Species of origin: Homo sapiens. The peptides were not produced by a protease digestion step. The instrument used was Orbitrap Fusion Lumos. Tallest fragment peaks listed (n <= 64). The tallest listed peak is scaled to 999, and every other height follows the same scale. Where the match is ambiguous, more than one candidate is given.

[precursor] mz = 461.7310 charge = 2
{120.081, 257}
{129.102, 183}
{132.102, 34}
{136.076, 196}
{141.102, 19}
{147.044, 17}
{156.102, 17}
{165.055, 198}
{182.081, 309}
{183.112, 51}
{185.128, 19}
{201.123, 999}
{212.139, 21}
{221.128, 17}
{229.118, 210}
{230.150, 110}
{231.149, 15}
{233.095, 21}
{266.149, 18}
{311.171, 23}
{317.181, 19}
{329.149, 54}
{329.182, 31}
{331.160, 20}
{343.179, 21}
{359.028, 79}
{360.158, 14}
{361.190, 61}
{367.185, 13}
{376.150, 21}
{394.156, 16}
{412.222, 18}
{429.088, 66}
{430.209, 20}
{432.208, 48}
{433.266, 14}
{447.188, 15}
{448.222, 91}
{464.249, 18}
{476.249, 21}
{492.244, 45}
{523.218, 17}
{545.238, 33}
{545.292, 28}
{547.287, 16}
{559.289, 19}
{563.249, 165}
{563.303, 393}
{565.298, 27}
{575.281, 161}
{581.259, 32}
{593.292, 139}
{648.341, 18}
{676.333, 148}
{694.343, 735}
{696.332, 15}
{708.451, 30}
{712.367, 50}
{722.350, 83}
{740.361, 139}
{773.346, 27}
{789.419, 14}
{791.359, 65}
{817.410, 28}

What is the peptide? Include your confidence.
DLMTKSDI
Reliability: probable

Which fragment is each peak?
mz,ion
132.102,y1
563.303,y5
694.343,y6
229.118,b2
360.158,b3
676.333,b6
791.359,b7
545.292,y5-H2O
789.419,y7-H2O
773.346,b7-H2O
201.123,a2
648.341,a6
212.139,int. TK-H2O
230.150,int. TK
233.095,int. MT
317.181,int. TKS
331.160,int. KSD
343.179,int. MTK-H2O
361.190,int. MTK
432.208,int. TKSD
448.222,int. MTKS

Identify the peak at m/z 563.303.
Identity of m/z 563.303: y5 - the last 5 residues (TKSDI), charge 1+.

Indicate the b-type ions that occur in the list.
b2, b3, b6 and b7.

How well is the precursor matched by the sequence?
Calc. m/z 461.7311, error -0.3 ppm.

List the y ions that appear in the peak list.
y1, y5 and y6.